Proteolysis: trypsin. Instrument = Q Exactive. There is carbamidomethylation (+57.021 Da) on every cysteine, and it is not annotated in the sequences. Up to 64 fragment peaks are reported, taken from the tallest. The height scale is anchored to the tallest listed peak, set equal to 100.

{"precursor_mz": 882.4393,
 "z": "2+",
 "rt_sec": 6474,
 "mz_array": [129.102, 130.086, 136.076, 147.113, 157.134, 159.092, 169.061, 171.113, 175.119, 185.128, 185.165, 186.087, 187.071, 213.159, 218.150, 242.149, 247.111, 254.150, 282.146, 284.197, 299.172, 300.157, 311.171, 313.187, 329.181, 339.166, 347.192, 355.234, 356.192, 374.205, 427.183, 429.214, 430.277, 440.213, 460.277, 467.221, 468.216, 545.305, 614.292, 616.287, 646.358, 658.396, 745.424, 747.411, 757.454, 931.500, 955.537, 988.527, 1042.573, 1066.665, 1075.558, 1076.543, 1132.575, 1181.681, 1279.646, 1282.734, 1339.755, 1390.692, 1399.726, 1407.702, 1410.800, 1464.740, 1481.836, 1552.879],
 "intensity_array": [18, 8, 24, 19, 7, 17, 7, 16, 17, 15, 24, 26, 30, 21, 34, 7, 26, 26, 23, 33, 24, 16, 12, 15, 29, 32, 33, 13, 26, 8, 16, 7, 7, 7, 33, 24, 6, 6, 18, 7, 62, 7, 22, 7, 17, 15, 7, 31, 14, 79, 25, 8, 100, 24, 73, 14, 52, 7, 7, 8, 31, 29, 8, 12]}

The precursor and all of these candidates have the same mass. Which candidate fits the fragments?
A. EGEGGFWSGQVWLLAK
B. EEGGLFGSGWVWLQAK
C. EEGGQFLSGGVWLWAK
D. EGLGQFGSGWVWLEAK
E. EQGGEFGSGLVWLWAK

D, EGLGQFGSGWVWLEAK. Ion types: b and y; matched: 3 for A, 2 for B, 2 for C, 15 for D and 2 for E.

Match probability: 0.99
Fragment ions:
mz,ion
147.113,y1
218.150,y2
347.192,y3
460.277,y4
646.358,y5
745.424,y6
931.500,y7
988.527,y8
1075.558,y9
1132.575,y10
1279.646,y11
1407.702,y12
1464.740,y13
187.071,b2
300.157,b3
129.102,y1-H2O
130.086,y1-NH3
329.181,y3-H2O
1390.692,y12-NH3
169.061,b2-H2O
282.146,b3-H2O
339.166,b4-H2O
467.221,b5-H2O
614.292,b6-H2O
171.113,internal GL
186.087,internal GQ
299.172,internal LGQ
356.192,internal GLGQ
429.214,internal WLE
159.092,W immonium